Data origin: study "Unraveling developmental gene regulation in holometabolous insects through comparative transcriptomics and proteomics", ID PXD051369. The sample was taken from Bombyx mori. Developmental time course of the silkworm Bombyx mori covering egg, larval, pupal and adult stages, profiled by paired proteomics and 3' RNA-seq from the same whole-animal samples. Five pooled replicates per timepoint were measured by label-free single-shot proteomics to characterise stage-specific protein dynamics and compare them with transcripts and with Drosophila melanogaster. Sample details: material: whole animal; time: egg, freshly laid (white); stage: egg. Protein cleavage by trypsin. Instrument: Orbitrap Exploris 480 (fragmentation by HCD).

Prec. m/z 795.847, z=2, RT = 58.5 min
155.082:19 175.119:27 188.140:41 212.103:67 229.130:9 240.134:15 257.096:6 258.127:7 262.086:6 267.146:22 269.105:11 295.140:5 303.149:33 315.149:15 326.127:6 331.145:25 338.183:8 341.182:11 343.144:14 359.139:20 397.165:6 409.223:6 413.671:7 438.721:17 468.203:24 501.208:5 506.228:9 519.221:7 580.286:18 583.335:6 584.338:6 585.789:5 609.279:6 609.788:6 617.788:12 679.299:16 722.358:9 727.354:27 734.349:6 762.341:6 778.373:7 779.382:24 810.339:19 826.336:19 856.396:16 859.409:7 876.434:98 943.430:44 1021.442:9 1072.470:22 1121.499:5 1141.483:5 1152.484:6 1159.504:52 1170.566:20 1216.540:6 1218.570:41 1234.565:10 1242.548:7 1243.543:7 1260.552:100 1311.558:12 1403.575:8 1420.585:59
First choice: [Carbamidomethyl]-IC[Carbamidomethyl]TSESEFGNAYR [medium, 80%]; or anything else [very low, 20%]
Labelled peaks:
175.119 → y1
262.086 → internal C[Carbamidomethyl]T
303.149 → a2
331.145 → b2
338.183 → y2
409.223 → y3
519.221 → b4
580.286 → y5
727.354 → y6
856.396 → y7
943.430 → y8
1072.470 → y9
1141.483 → y10-H2O
1159.504 → y10
1242.548 → y11-H2O
1243.543 → y11-H2O iso1
1260.552 → y11
1420.585 → y12